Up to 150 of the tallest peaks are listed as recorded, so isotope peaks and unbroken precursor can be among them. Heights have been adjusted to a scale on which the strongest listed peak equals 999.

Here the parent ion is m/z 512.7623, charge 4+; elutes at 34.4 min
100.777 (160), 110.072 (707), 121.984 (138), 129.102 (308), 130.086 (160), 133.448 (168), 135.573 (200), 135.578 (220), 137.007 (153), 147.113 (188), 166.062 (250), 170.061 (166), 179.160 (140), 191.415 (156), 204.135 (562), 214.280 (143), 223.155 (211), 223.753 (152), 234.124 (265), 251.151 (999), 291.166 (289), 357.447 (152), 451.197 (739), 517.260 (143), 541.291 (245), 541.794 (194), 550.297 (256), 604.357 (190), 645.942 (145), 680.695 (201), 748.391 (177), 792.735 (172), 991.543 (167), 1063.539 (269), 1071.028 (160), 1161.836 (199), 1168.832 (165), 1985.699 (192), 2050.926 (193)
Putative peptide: LHEYSRVITVDGNIC(+57.02)SGK, 90%
PTMs: carbamidomethylation on C15 | Molecular formula: C87H142N26O29S | Calculated monoisotopic mass: 2047.0157 Da | Backbone bonds with an ion: 6 of 17 | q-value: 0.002 | Source protein: NADH dehydrogenase [ubiquinone] 1 alpha subcomplex subunit 10, mitochondrial (Ndufa10, Q99LC3) | Position in protein: 53-70 | Taxon: Mus musculus | Precursor neutral mass: 2047.020 Da
Annotated peaks: 147.113 y1; 204.135 y2; 291.166 y3; 451.197 y4; 251.151 b2; 550.297 b9^2; 129.102 y1-18; 130.086 y1-17; 541.291 b9-18^2; 223.155 a2; 110.072 imm. H; 541.794 b9-18^2 iso1

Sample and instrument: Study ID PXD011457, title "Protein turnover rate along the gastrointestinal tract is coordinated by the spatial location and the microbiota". Species of origin: Mus musculus. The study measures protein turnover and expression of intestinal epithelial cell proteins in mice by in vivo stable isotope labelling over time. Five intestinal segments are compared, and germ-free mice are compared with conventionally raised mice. Experimental condition: fraction: SAX fraction pH 3. Digested with trypsin. The data were collected using HCD fragmentation.